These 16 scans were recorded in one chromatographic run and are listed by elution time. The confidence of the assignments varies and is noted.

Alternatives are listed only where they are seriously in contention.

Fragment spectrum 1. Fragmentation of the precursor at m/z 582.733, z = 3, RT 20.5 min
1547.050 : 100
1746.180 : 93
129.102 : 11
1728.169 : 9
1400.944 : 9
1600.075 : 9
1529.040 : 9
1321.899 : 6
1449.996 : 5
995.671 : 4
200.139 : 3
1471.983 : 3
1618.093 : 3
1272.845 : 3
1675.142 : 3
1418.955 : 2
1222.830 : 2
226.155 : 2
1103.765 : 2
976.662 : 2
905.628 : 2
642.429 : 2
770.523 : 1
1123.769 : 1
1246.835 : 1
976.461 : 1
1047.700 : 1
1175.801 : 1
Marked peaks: 642.43 = y6+, 770.52 = y7+ +K, 995.67 = y9+ +PK, 1123.77 = y10+ +K, 1222.83 = y11+ +V, 1321.90 = y12+ +V, 1450.00 = y13+ +K, 1547.05 = y14+ +P, 1675.14 = y15+ +K, 200.14 = b2+ +AK, 976.66 = b9+, 1175.80 = b11+ +KA, 1246.84 = b12+ +A, 1471.98 = b14+ +PK, 1600.08 = b15+ +K, 129.10 = y1-H2O+, 1746.18 = precursor+, 226.16 = int(KP)
Proposed peptide: AKPKVVKPKKAAPKKK
ID confidence: 0.99
Chemical formula: C82H152N24O17
Explained intensity: 86%

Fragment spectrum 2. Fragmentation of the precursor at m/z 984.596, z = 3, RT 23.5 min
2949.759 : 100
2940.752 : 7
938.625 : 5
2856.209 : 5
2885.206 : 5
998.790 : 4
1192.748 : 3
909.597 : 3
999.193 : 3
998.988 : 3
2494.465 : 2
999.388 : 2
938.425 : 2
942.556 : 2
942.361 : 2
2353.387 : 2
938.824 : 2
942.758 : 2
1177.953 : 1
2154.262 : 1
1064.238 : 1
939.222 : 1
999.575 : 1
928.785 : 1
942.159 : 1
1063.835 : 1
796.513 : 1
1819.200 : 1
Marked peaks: -
Proposed peptide: no reliable match

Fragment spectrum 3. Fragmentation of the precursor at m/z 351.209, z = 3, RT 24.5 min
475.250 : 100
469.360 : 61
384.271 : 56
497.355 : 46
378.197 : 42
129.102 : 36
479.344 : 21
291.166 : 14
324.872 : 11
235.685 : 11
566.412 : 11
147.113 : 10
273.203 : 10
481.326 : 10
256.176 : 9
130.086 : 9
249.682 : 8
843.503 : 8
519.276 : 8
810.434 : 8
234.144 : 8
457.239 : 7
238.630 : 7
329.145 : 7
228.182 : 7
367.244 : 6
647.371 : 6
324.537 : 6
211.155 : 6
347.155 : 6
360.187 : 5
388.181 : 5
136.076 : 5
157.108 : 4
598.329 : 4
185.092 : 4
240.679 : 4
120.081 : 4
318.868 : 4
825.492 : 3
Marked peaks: 147.11 = y1+ +K, 519.28 = y5+, 647.37 = y6+ +K, 810.43 = y7+ +Y, 129.10 = y1-H2O+, 130.09 = y1-NH3+, 136.08 = immonium Y
Proposed peptide: KIYKSDGIK
ID confidence: 0.90
Chemical formula: C48H82N12O14
Explained intensity: 14%

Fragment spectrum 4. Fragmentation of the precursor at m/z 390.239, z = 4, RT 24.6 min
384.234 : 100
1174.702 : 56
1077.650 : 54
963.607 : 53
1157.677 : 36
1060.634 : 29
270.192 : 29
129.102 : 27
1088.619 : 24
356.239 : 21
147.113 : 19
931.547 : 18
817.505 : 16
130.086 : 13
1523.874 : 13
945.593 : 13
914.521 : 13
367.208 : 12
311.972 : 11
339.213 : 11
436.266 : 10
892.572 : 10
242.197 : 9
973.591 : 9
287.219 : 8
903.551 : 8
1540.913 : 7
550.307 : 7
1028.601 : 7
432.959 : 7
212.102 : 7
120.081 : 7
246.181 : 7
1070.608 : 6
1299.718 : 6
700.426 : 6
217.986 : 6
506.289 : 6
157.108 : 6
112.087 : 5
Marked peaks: 147.11 = y1+ +K, 246.18 = y2+ +V, 892.57 = y7+, 963.61 = y8+ +A, 1077.65 = y9+ +N, 1174.70 = y10+ +P, 270.19 = b2+ +RL, 384.23 = b3+ +N, 129.10 = y1-H2O+, 130.09 = y1-NH3+, 945.59 = y8-H2O+, 1060.63 = y9-NH3+, 1157.68 = y10-NH3+, 367.21 = b3-NH3+, 242.20 = a2+, 356.24 = a3+, 212.10 = int(NP), 112.09 = immonium R-NH3, 120.08 = immonium F
Proposed peptide: RLNPNASRKKFVK
ID confidence: 0.98
Chemical formula: C69H120N24O17
Explained intensity: 71%

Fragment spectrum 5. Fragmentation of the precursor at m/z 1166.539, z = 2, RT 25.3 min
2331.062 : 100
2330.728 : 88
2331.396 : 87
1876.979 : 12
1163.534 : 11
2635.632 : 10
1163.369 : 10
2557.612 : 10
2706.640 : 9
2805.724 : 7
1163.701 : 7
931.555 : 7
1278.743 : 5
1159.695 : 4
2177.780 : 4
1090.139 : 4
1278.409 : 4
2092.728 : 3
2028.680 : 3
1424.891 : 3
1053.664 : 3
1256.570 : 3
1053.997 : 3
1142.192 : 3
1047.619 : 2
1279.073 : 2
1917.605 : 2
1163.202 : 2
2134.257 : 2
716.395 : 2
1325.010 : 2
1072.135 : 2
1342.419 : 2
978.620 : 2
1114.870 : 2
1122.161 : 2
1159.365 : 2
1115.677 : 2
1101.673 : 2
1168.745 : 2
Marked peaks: -
Proposed peptide: unknown

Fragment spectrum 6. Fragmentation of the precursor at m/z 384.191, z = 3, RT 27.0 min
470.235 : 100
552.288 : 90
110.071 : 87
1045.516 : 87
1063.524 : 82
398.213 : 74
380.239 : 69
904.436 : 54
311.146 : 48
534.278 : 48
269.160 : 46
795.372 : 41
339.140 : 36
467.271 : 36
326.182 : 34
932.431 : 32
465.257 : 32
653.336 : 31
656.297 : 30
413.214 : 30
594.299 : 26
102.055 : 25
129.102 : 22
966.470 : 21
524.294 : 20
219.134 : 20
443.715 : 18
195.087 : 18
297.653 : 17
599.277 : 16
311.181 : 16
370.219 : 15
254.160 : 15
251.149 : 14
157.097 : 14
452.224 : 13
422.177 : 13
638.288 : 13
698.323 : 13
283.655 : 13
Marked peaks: 219.13 = y2+ +SL, 470.24 = y4+ +HN, 698.32 = y7+ +NGG, 932.43 = b9+, 452.22 = y4-H2O+, 904.44 = a9+, 110.07 = immonium H
Proposed peptide: TTHLNGGHNSL
ID confidence: 0.90
Chemical formula: C47H75N17O17
Explained intensity: 22%

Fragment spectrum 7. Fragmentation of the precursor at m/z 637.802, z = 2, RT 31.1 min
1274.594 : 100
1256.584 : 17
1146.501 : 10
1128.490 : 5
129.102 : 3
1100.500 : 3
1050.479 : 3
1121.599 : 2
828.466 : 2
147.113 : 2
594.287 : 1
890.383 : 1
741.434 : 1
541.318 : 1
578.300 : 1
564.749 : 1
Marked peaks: -
Proposed peptide: none found

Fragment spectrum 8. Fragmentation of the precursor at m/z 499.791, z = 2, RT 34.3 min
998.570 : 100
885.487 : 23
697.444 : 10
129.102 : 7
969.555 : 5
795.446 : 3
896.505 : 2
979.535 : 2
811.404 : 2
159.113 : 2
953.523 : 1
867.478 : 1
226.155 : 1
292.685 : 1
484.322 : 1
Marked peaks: 484.32 = y4+, 697.44 = y6+ +GR, 867.48 = b8+, 795.45 = y7-NH3+, 159.11 = a2+, 998.57 = precursor+
Proposed peptide: SVDGRPVRL
ID confidence: 0.90
Chemical formula: C42H75N15O13
Explained intensity: 73%

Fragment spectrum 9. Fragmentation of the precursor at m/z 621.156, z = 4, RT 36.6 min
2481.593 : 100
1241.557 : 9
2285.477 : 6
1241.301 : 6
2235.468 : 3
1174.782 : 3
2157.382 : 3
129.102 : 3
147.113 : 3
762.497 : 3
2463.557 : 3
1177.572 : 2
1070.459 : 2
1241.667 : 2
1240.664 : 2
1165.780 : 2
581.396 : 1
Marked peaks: -
Proposed peptide: no peptide assigned

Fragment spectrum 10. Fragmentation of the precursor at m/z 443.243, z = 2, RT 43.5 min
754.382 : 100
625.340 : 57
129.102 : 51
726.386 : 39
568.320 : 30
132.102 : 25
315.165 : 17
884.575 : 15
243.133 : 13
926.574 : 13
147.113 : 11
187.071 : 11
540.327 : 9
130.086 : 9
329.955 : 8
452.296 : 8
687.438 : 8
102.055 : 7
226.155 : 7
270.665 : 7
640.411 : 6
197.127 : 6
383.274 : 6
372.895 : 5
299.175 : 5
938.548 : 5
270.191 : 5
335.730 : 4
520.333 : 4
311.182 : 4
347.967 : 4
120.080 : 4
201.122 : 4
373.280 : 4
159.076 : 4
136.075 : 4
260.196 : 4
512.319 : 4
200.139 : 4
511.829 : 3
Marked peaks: 132.10 = y1+ +L, 201.12 = b2+ +TV, 315.17 = b3+ +N, 568.32 = b5+ +PR, 625.34 = b6+ +G, 754.38 = b7+ +E, 243.13 = y2-H2O+, 540.33 = a5+, 726.39 = a7+, 159.08 = int(GE-CO), 187.07 = int(GE), 311.18 = int(PRG), 102.06 = immonium E
Proposed peptide: TVNPRGEL
ID confidence: 0.75
Could also be: KREPGGEL (0.10); anything else (0.15)

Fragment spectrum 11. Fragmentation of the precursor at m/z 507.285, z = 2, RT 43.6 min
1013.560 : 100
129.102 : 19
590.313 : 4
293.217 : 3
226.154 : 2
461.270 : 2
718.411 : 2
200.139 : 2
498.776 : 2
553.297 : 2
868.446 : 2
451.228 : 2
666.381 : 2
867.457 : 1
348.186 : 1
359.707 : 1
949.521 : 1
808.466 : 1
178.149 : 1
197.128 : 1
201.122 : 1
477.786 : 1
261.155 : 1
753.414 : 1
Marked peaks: 261.16 = y2+ +NK, 348.19 = y3+ +S, 461.27 = y4+ +L, 590.31 = y5+ +E, 718.41 = y6+ +K, 359.71 = y6++, 553.30 = b5+, 666.38 = b6+ +L, 753.41 = b7+ +S, 867.46 = b8+ +N, 129.10 = y1-H2O+, 197.13 = a2+, 498.78 = precursor-NH3++, 1013.56 = precursor+
Proposed peptide: (-17.03)-QLAKELSNK
ID confidence: 0.90
Chemical formula: C44H76N12O15
Explained intensity: 90%

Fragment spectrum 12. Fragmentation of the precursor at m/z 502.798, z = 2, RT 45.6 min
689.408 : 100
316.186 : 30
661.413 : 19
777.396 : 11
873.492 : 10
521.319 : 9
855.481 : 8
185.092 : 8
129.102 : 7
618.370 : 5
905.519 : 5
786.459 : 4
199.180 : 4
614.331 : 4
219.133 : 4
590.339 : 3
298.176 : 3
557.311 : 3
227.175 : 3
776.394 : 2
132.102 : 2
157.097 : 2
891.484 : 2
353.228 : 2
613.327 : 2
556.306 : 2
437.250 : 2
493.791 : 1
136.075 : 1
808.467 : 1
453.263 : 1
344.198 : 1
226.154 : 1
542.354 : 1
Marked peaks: 132.10 = y1+ +L, 219.13 = y2+ +S, 316.19 = y3+ +P, 226.15 = b2+ +KP, 689.41 = b6+, 786.46 = b7+ +P, 873.49 = b8+ +S, 437.25 = b8++, 298.18 = y3-H2O+, 855.48 = b8-H2O+, 661.41 = a6+, 493.79 = precursor-H2O++, 157.10 = int(PS-CO), 185.09 = int(PS)
Proposed peptide: KPKPHTPSL
ID confidence: 0.85
Could also be: HKVAPGVPSI (0.10)
Chemical formula: C46H77N13O12
Explained intensity: 73%

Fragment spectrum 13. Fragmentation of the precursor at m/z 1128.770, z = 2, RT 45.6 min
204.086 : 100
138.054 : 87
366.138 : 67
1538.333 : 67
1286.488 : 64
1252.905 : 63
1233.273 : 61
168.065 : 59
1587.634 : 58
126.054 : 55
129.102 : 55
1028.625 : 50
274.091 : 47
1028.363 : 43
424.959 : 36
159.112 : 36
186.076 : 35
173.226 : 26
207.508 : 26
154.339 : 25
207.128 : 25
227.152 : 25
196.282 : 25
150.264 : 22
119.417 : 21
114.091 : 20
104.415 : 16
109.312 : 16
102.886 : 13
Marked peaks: -
Proposed peptide: unassigned

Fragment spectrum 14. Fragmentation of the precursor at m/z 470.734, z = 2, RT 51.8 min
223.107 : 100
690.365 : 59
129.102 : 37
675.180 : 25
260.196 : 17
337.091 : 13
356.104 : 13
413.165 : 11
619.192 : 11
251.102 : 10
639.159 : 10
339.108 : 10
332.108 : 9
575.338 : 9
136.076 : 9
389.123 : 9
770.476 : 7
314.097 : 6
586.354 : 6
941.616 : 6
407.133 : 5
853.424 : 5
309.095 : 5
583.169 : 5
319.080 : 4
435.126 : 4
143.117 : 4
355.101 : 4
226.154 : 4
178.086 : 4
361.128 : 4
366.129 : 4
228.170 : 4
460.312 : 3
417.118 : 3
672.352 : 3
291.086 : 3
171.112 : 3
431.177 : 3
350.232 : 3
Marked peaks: 260.20 = y2+ +KL, 460.31 = y4+ +TV, 575.34 = y5+ +D, 690.37 = y6+ +D, 853.42 = y7+ +Y, 251.10 = b2+ +SY, 366.13 = b3+ +D, 672.35 = y6-H2O+, 223.11 = a2+, 228.17 = int(VK), 314.10 = int(DDT-H2O), 332.11 = int(DDT), 431.18 = int(DDTV), 136.08 = immonium Y
Proposed peptide: SYDDTVKL
ID confidence: 0.95
Chemical formula: C41H65N9O16
Explained intensity: 53%

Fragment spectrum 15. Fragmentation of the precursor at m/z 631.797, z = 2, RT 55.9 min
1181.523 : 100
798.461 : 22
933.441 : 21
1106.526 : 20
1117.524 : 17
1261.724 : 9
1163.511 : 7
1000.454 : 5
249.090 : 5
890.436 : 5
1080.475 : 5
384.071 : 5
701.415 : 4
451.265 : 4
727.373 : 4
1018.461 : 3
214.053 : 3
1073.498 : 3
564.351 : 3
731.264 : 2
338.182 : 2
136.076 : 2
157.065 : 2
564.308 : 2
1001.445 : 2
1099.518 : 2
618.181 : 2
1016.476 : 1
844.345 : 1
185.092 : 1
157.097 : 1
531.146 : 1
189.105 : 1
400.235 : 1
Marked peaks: -
Proposed peptide: none found

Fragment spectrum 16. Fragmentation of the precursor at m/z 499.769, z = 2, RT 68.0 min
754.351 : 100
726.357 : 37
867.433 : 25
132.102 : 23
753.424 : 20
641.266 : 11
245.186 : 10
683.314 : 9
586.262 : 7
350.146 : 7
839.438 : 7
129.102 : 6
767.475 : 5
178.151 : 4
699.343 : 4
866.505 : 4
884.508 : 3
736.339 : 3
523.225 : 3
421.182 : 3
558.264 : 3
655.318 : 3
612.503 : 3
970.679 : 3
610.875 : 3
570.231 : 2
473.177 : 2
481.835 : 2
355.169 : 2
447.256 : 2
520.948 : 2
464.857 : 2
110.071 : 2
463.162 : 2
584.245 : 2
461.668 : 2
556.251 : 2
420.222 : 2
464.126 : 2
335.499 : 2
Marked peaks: 132.10 = y1+ +L, 245.19 = y2+ +I, 421.18 = b4+, 584.25 = b5+ +Y, 641.27 = b6+ +G, 754.35 = b7+ +L, 867.43 = b8+ +I, 736.34 = b7-H2O+, 556.25 = a5+, 726.36 = a7+, 839.44 = a8+, 350.15 = int(PHD), 447.26 = int(YGLI), 473.18 = int(HDYG), 570.23 = int(PHDYG), 683.31 = int(PHDYGL), 110.07 = immonium H
Proposed peptide: APHDYGLIL
ID confidence: 0.95
Chemical formula: C47H71N11O13
Explained intensity: 74%

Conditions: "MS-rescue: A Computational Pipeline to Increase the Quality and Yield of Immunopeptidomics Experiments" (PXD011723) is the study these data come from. The sample under study is from Homo sapiens. Protease: none. The instrument used was Orbitrap Fusion Lumos.